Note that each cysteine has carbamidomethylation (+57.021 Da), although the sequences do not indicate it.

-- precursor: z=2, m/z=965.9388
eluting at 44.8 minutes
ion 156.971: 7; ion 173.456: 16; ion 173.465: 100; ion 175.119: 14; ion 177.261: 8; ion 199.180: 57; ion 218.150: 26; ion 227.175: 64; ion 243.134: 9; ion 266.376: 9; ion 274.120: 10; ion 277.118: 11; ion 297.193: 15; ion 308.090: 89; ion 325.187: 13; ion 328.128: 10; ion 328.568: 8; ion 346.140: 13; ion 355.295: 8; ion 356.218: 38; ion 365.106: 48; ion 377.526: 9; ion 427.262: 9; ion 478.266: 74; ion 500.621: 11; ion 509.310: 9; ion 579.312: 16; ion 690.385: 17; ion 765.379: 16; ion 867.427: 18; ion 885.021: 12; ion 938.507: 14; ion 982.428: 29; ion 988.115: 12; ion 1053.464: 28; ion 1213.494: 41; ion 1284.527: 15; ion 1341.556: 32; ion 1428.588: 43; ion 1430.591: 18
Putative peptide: LLEFSGACAGCGETPYAK, probability 0.99
Theoretical neutral mass: 1929.8601 Da | Error: +1.5 ppm | Intensity explained: 50% | Backbone bonds with an ion: 12 of 17 | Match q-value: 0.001 | Observed mass: 1929.863 Da | Order not fixed by the main ion series: G10-C11, G12-E13, P15-Y16, A17-K18
Marked peaks:
ion 156.971: 7 "unknown"; ion 173.456: 16 "unknown"; ion 173.465: 100 "unknown"; ion 175.119: 14 "unknown"; ion 177.261: 8 "unknown"; ion 199.180: 57 "a2"; ion 218.150: 26 "y2"; ion 227.175: 64 "b2"; ion 243.134: 9 "int. LE"; ion 266.376: 9 "unknown"; ion 274.120: 10 "unknown"; ion 277.118: 11 "int. EF"; ion 297.193: 15 "unknown"; ion 308.090: 89 "unknown"; ion 325.187: 13 "unknown"; ion 328.128: 10 "unknown"; ion 328.568: 8 "unknown"; ion 346.140: 13 "unknown"; ion 355.295: 8 "unknown"; ion 356.218: 38 "b3"; ion 365.106: 48 "unknown"; ion 377.526: 9 "unknown"; ion 427.262: 9 "unknown"; ion 478.266: 74 "y4"; ion 500.621: 11 "unknown"; ion 509.310: 9 "unknown"; ion 579.312: 16 "y5"; ion 690.385: 17 "unknown"; ion 765.379: 16 "y7"; ion 867.427: 18 "unknown"; ion 885.021: 12 "unknown"; ion 938.507: 14 "unknown"; ion 982.428: 29 "y9"; ion 988.115: 12 "unknown"; ion 1053.464: 28 "y10"; ion 1213.494: 41 "y11"; ion 1284.527: 15 "y12"; ion 1341.556: 32 "y13"; ion 1428.588: 43 "y14"; ion 1430.591: 18 "unknown"

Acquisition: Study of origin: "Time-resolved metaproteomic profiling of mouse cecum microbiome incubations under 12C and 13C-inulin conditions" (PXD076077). The digest was prepared with trypsin. Setup: Orbitrap Fusion, HCD.